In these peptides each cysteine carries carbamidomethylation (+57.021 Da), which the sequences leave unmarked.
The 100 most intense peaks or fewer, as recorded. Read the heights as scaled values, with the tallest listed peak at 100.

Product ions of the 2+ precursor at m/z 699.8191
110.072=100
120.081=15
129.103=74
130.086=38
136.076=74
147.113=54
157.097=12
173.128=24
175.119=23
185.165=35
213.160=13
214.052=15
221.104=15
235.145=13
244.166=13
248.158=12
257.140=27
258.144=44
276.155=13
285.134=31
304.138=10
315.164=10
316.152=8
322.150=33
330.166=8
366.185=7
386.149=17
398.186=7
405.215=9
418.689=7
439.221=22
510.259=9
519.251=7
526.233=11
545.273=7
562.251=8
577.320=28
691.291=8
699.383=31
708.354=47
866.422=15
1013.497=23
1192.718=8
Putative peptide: TM[Oxidation]HFGTPTAYEK [secure]
Mods: oxidation on M2
Calculated monoisotopic mass: 1397.6286 Da
Intensity explained: 66%
Cleavages seen: 7 of 11
Species: Mus musculus
Precursor neutral mass: 1397.624 Da
Residues whose order the peaks leave open: T1-H3, G5-T6, P7-T8
Fragment assignments: 110.072 (immonium H) | 136.076 (immonium Y) | 129.103 (y1-H2O) | 147.113 (y1) | 708.354 (y6) | 258.144 (y2-H2O) | 130.086 (y1-NH3) | 322.150 (b3-CH4SO) | 285.134 (int(HF)) | 257.140 (int(HF-CO)) | 1013.497 (y9) | 439.221 (y3) | 386.149 (b3) | 866.422 (y8) | 120.081 (immonium F) | 276.155 (y2) | 510.259 (y4) | 691.291 (b6) | 562.251 (b10²⁺)

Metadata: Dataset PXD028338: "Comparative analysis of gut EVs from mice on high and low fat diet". Species: Mus musculus. The sample: material: small intestine-derived extracellular vesicles; treatment: high-fat diet; extract: ultracentrifugation and sucrose cushion EV pellet. Enzyme used for proteolysis: trypsin. Recorded on Q Exactive HF.